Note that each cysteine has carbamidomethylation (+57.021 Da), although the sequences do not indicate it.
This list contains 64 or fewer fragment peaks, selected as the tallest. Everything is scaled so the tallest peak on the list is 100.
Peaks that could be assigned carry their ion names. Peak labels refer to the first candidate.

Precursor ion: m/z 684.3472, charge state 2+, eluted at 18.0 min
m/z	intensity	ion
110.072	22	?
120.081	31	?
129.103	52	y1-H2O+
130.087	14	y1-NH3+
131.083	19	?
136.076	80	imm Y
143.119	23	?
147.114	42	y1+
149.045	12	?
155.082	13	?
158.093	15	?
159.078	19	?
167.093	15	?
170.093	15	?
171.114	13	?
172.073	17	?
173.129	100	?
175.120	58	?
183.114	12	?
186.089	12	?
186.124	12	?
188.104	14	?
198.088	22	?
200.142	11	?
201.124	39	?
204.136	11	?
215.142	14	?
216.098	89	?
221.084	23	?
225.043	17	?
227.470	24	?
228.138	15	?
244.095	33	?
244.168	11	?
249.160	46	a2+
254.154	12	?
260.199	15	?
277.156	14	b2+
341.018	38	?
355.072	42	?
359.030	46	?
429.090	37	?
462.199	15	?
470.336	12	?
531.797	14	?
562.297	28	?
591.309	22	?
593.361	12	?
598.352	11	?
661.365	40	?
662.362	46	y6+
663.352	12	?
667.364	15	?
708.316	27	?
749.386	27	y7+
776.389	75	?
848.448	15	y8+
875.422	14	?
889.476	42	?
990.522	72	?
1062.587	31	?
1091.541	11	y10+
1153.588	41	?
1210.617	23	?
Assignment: YLNEVSPALM[Oxidation]SK
Match confidence: 90%
Mods: oxidation on M10
Calculated monoisotopic mass: 1366.6803 Da
Share of listed intensity explained: 20%
Cleavages seen: 5 of 11
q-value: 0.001
Measured neutral mass: 1366.680 Da

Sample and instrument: The peptides come from proteins digested with trypsin. Spectra were recorded on Q Exactive HF using HCD fragmentation.